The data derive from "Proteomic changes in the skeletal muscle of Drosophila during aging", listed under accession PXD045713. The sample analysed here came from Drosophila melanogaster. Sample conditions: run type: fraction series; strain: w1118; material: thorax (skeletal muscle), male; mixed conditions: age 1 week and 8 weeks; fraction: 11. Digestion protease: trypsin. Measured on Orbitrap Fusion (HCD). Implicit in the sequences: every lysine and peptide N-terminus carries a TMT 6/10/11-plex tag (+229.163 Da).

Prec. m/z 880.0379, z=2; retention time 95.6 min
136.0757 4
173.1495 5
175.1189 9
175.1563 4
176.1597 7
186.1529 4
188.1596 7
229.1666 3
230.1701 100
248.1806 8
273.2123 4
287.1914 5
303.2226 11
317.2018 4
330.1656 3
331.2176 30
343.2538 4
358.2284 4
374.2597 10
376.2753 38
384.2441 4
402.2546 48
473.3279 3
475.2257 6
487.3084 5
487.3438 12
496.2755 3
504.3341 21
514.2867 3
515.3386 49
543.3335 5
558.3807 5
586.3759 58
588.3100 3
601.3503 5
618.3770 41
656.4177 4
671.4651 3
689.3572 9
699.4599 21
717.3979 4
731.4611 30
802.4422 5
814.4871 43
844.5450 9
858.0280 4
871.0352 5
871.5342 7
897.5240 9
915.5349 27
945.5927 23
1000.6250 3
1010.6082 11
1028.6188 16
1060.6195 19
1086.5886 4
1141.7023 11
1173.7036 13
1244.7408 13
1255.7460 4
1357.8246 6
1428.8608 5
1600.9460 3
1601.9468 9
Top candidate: TALAIDTIINQK (confidence 99%)
Modified residues: only the fixed ones; Precursor error: -2.5 ppm; Backbone bonds with an ion: 11 of 11; From protein: ATP synthase subunit alpha, mitochondrial (blw, P35381); Residues: 218-229; Taxon: Drosophila melanogaster; Precursor neutral mass: 1758.061 Da; Order not shown by the fragments: none
Peak labels:
136.0757 4 ?
173.1495 5 ?
175.1189 9 ?
175.1563 4 ?
176.1597 7 ?
186.1529 4 ?
188.1596 7 ?
229.1666 3 ?
230.1701 100 intact tag
248.1806 8 ?
273.2123 4 ?
287.1914 5 ?
303.2226 11 a1
317.2018 4 ?
330.1656 3 internal IDT
331.2176 30 b1
343.2538 4 ?
358.2284 4 ?
374.2597 10 a2
376.2753 38 y1
384.2441 4 b2-H2O
402.2546 48 b2
473.3279 3 ?
475.2257 6 ?
487.3084 5 y2-NH3
487.3438 12 a3
496.2755 3 ?
504.3341 21 y2
514.2867 3 ?
515.3386 49 b3
543.3335 5 ?
558.3807 5 a4
586.3759 58 b4
588.3100 3 ?
601.3503 5 y3-NH3
618.3770 41 y3
656.4177 4 ?
671.4651 3 a5
689.3572 9 ?
699.4599 21 b5
717.3979 4 ?
731.4611 30 y4
802.4422 5 ?
814.4871 43 b6
844.5450 9 y5
858.0280 4 ?
871.0352 5 precursor-H2O++
871.5342 7 precursor-NH3++
897.5240 9 b7-H2O
915.5349 27 b7
945.5927 23 y6
1000.6250 3 a8
1010.6082 11 b8-H2O
1028.6188 16 b8
1060.6195 19 y7
1086.5886 4 ?
1141.7023 11 b9
1173.7036 13 y8
1244.7408 13 y9
1255.7460 4 b10
1357.8246 6 y10
1428.8608 5 y11
1600.9460 3 ?
1601.9468 9 ?